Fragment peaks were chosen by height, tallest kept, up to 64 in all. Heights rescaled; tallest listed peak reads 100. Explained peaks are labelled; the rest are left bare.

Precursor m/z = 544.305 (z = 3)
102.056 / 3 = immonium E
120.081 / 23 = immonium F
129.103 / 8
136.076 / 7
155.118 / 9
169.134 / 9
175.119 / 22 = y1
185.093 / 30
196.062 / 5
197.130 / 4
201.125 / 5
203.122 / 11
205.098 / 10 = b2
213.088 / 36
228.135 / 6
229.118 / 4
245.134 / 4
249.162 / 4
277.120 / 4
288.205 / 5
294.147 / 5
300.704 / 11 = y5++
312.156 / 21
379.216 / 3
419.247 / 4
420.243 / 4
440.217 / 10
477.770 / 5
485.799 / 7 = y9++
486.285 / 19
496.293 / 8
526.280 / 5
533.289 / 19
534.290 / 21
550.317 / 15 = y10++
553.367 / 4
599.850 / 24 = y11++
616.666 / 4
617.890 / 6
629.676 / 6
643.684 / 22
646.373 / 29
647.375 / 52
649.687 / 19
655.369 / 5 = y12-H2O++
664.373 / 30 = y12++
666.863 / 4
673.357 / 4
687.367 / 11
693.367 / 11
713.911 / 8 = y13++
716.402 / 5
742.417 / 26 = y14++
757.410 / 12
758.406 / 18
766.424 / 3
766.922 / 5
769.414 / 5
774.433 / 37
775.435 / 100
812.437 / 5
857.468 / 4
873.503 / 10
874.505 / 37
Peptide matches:
* FGVEVEALADGLRVR (0.99)
Chemical formula: C72H119N21O22; Cleavages seen: 8 of 14; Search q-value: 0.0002; Protein match: 3-phosphoshikimate 1-carboxyvinyltransferase (aroA, A0A1M6HH97); Location: 358-372; Observed mass: 1629.893 Da

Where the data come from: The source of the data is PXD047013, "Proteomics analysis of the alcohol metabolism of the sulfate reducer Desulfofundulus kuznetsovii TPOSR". Biological source: Desulfofundulus sp. TPOSR. The sample: strain: TPOSR (DSM 110707); genome: GCF_011393055.1; material: cells; treatment: lactate (20 mM) as electron donor; time: mid-exponential phase. Proteins were proteolysed with trypsin. Fragment spectra were generated by HCD and measured on Orbitrap Exploris 480.